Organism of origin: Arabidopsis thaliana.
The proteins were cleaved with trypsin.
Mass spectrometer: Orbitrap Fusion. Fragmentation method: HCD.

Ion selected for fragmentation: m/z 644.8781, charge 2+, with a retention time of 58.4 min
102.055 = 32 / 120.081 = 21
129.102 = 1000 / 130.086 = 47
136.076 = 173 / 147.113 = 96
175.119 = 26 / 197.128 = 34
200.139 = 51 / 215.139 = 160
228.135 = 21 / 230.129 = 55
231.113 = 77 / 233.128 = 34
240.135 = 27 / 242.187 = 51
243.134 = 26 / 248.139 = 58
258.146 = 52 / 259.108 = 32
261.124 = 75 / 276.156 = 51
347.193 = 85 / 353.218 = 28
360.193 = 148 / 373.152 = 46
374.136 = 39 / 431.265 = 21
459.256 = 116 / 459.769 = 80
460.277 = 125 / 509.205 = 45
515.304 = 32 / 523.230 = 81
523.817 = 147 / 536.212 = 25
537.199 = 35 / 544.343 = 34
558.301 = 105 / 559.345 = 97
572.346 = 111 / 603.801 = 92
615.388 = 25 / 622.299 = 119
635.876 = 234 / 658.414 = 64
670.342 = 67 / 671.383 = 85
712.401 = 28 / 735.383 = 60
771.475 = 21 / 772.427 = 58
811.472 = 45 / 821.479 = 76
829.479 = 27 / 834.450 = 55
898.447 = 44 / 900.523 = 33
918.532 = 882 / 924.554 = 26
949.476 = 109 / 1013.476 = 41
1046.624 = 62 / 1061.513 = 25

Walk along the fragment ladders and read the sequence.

Converting the precursor at m/z 644.8781 (2+) to neutral mass gives 1287.742 Da.

y series | from C-terminus | start H2O + H+ (19.018):
y1 147.113: +128.095 = K
y2 276.156: +129.043 = E
y3 347.193: +71.037 = A
y4 460.277: +113.084 = L/I
y5 559.345: +99.068 = V
y6 658.414: +99.069 = V
y7 821.479: +163.065 = Y
y8 918.532: +97.053 = P
y9 1046.624: +128.092 = K
From the last y ion up to MH+: 242.12 = maybe E + L/I, or K + N; order not shown

b series, read from the N-terminus, starting from a proton (1.007):
b2 243.134: +242.127 = maybe E + L/I, or K + N; order not shown
b ion 829.479: +586.345 = an open gap

So far the sequence reads (242.127 Da)KPYVVLAEK, with masses in place of the unread parts. L stands for leucine or isoleucine, which have the same mass.

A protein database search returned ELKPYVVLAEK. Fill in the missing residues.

The gap of 242.127 is EL, calculated 242.127.
Its calculated mass is 1287.744 Da, and the precursor gives 1287.742.

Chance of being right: 0.99
Assignments: 102.055 is a1; 129.102 is y1-H2O; 130.086 is y1-NH3; 136.076 is imm. Y; 147.113 is y1; 215.139 is a2; 233.128 is internal PY-CO; 242.187 is internal LK; 243.134 is b2; 258.146 is y2-H2O; 261.124 is internal PY; 276.156 is y2; 347.193 is y3; 353.218 is b3-H2O; 360.193 is internal PYV; 459.769 is y8²⁺; 460.277 is y4; 515.304 is y9-NH3²⁺; 523.817 is y9²⁺; 559.345 is y5; 572.346 is internal PYVVL; 635.876 is parent-H2O²⁺; 658.414 is y6; 712.401 is b6-H2O; 811.472 is b7-H2O; 821.479 is y7; 829.479 is b7; 900.523 is y8-H2O; 918.532 is y8; 924.554 is b8-H2O; 1046.624 is y9